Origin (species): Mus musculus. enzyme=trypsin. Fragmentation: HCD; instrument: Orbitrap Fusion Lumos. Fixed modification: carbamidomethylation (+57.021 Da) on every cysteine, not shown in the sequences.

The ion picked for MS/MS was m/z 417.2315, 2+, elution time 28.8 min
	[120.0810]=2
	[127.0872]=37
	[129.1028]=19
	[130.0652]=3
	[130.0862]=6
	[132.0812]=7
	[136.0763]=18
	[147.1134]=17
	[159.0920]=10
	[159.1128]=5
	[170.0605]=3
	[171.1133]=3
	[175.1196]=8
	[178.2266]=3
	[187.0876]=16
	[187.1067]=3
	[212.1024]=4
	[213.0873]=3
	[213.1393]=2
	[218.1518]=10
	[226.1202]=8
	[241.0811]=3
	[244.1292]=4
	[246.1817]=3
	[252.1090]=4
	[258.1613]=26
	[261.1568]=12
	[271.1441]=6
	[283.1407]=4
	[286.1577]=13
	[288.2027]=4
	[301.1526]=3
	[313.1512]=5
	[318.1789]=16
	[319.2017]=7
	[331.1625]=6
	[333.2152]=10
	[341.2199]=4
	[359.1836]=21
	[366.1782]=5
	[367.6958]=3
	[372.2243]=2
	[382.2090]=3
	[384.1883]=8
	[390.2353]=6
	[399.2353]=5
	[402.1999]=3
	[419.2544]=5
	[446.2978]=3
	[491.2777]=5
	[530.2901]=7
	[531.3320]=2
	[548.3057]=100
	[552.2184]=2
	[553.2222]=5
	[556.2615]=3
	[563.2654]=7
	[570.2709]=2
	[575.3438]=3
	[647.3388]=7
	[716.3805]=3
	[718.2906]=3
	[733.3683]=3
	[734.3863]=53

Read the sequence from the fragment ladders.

The 2+ precursor at m/z 417.2315 corresponds to a neutral mass of 832.448 Da.

y series, read from the C-terminus, beginning at water plus a proton (19.018):
y1 147.1134: +128.0956 = K
y2 218.1518: +71.0384 = A
y3 319.2017: +101.0499 = T
y4 390.2353: +71.0336 = A
y5 491.2777: +101.0424 = T
y6 548.3057: +57.0280 = G
y7 734.3863: +186.0806 = W
Delta mass, final y ion to intact peptide (MH+): 99.07 = V

VWGTATAK is the matched peptide, and its calculated mass is 832.444 Da.

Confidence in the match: very high
Peak assignments: y(1)-H2O at 129.1028, y(1)-NH3 at 130.0862, y(1) at 147.1134, Imm-W at 159.0920, y(4)-NH3++ at 187.1067, y(2) at 218.1518, internal-ATA-H2O at 226.1202, internal-ATA at 244.1292, a(2) at 258.1613, b(2) at 286.1577, y(3) at 319.2017, internal-GTAT at 331.1625, y(7)-NH3++ at 359.1836, y(7)++ at 367.6958, y(4)-H2O at 372.2243, y(4) at 390.2353, y(5) at 491.2777, y(6)-H2O at 530.2901, y(6) at 548.3057, y(7)-H2O at 716.3805, y(7) at 734.3863